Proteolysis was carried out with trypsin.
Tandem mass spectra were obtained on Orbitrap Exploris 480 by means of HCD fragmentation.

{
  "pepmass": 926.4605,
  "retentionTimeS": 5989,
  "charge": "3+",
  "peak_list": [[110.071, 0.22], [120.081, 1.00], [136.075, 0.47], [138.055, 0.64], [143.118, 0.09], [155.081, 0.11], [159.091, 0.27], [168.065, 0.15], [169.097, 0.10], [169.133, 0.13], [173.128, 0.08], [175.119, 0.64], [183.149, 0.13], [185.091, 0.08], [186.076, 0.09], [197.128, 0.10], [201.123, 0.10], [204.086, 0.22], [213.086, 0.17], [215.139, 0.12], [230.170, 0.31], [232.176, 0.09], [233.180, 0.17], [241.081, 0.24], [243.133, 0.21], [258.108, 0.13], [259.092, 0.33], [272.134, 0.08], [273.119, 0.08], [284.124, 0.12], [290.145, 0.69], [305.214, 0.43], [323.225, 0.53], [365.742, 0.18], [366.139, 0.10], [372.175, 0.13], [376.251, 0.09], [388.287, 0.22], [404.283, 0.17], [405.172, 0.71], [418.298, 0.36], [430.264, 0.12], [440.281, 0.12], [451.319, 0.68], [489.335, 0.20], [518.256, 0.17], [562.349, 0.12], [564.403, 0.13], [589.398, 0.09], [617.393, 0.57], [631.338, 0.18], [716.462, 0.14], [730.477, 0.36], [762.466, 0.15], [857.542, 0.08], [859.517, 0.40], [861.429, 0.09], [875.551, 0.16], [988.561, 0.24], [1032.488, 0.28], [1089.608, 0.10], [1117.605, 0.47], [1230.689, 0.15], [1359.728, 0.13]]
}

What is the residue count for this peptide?
A total of 21 residues.

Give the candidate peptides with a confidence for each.
[TMTpro]-IAQLEEELEEEQGNTELIN[Deamidated]DR, probability 0.99

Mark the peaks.
175.12 is y1, 272.13 is y2-H2O, 273.12 is y2-NH3, 290.15 is y2, 305.21 is intact tag, 372.18 is int LEE, 405.17 is y3, 418.30 is b1, 489.34 is b2, 518.26 is y4, 589.40 is a3, 617.39 is b3, 631.34 is y5, 730.48 is b4, 859.52 is b5, 861.43 is y7, 988.56 is b6, 1032.49 is y9, 1089.61 is a7, 1117.61 is b7, 1230.69 is b8, 1359.73 is b9

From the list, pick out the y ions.
y1, y2, y3, y4, y5, y7 and y9.